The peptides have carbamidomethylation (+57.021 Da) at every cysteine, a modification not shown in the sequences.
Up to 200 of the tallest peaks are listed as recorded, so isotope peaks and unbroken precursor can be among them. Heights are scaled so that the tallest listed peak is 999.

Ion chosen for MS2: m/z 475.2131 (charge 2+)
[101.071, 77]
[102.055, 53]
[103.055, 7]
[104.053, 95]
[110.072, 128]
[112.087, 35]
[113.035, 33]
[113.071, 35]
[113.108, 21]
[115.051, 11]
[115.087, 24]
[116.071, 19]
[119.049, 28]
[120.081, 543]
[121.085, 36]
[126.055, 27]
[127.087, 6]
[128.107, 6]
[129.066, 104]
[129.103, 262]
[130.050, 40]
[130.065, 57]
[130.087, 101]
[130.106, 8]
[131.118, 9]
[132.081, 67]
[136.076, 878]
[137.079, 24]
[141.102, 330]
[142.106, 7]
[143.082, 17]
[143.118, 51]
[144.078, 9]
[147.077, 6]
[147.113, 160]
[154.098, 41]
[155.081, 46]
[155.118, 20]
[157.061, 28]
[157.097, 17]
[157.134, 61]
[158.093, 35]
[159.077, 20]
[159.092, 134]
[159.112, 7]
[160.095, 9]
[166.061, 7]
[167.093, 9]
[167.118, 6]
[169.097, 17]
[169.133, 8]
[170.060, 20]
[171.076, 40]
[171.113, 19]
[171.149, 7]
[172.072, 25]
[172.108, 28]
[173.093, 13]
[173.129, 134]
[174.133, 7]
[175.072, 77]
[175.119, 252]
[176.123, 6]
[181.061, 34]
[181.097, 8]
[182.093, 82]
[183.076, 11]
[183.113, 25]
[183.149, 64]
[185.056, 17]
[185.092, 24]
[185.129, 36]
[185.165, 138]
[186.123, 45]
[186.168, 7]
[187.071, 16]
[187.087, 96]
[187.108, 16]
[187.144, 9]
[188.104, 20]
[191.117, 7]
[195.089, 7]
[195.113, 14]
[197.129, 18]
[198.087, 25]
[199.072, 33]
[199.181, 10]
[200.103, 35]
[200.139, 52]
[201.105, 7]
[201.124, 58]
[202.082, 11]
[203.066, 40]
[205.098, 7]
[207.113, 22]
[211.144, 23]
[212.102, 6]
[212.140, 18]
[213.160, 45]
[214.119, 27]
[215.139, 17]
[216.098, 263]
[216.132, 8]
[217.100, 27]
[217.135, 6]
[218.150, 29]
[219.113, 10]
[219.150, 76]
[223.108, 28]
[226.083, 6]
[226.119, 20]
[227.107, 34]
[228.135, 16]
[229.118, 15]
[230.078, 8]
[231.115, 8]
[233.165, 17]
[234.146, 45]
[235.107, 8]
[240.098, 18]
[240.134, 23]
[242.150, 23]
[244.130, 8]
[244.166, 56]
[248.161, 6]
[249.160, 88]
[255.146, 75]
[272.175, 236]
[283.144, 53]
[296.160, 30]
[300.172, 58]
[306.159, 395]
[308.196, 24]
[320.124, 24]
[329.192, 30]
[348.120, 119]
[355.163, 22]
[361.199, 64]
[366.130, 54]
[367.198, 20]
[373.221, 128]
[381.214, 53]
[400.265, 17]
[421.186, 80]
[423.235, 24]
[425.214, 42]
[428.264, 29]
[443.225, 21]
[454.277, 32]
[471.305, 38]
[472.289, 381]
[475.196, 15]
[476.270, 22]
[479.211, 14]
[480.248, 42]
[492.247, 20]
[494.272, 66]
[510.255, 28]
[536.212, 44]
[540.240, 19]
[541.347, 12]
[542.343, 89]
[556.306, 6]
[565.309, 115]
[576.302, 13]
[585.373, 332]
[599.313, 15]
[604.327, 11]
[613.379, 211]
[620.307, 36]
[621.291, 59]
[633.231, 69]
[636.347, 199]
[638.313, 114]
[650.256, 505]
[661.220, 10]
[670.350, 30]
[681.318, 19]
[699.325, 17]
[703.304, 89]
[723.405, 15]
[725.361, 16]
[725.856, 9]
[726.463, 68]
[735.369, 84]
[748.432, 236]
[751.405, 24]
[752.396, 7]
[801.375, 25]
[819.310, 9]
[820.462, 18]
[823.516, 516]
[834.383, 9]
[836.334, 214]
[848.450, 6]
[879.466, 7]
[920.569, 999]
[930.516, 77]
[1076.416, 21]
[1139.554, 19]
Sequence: LWNDDMR (high, 99%)
Calculated mass: 948.4124 Da | Share of listed intensity explained: 17% | Protein match: Ribonucleoside-diphosphate reductase large subunit (RNR1, O15909) | Species: Trypanosoma brucei | Precursor neutral mass: 948.412 Da | Order not fixed by the main ion series: none
Marked peaks: 104.053 immonium M | 112.087 immonium R-NH3 | 158.093 y1-NH3 | 159.092 immonium W | 160.095 immonium W isotope | 175.119 y1 | 176.123 y1 isotope | 272.175 a2 | 300.172 b2 | 306.159 y2 | 421.186 y3 | 536.212 y4 | 633.231 y5-NH3 | 650.256 y5 | 819.310 y6-NH3 | 836.334 y6

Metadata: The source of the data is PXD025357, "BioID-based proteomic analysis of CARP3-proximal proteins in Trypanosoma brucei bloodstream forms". This sample is of Trypanosoma brucei origin. Recorded for this sample: material: cells; time: bloodstream form. Proteins were subjected to digestion with trypsin. Mass spectrometer: Q Exactive. Where isotope peaks gave a fragment's charge, it was converted to its singly charged m/z.